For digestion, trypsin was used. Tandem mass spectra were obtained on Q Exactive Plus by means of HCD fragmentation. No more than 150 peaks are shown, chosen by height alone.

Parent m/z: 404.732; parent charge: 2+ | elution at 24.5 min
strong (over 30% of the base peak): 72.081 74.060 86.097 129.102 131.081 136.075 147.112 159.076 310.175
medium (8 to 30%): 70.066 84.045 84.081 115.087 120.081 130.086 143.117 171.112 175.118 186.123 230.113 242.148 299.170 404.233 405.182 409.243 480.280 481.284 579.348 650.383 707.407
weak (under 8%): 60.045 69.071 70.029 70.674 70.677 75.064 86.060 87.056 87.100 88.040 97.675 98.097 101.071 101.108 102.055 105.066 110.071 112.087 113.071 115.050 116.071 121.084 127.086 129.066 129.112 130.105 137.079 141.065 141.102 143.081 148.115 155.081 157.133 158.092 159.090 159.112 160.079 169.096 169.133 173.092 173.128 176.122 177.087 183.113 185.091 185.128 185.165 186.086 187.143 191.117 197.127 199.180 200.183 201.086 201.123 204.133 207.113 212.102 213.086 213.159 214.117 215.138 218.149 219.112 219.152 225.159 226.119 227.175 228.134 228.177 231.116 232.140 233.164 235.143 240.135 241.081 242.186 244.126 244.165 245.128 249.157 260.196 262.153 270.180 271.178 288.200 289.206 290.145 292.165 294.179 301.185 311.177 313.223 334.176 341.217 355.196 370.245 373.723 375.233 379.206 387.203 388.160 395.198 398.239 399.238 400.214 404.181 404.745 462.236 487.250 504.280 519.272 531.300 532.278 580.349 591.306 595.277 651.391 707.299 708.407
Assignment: TGAVAVYK
Assignment confidence: very high, 99%
Modifications: none
Calculated mass: 807.4491 Da
Explained intensity: 58%
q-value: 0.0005
Precursor neutral mass: 807.449 Da
Order not shown by the fragments: none
Labelled peaks: 72.081 imm(V), 74.060 a1, 75.064 a1 isotope, 84.081 imm(K-NH3), 101.071 internal GA-CO, 101.108 imm(K), 129.066 internal GA, 129.102 y1-H2O, 130.086 y1-NH3, 130.105 y1-H2O isotope, 131.081 a2, 136.075 imm(Y), 137.079 imm(Y) isotope, 141.065 b2-H2O, 143.117 internal AV-CO, 147.112 y1, 148.115 y1 isotope, 159.076 b2, 160.079 b2 isotope, 171.112 internal AV, 212.102 b3-H2O, 228.134 internal GAV, 230.113 b3, 231.116 b3 isotope, 242.148 internal AVA, 270.180 internal VAV, 292.165 y2-H2O, 299.170 internal GAVA, 310.175 y2, 311.177 y2 isotope, 334.176 internal AVY, 341.217 internal AVAV, 400.214 b5, 409.243 y3, 480.280 y4, 481.284 y4 isotope, 579.348 y5, 580.349 y5 isotope, 650.383 y6, 651.391 y6 isotope, 707.407 y7, 708.407 y7 isotope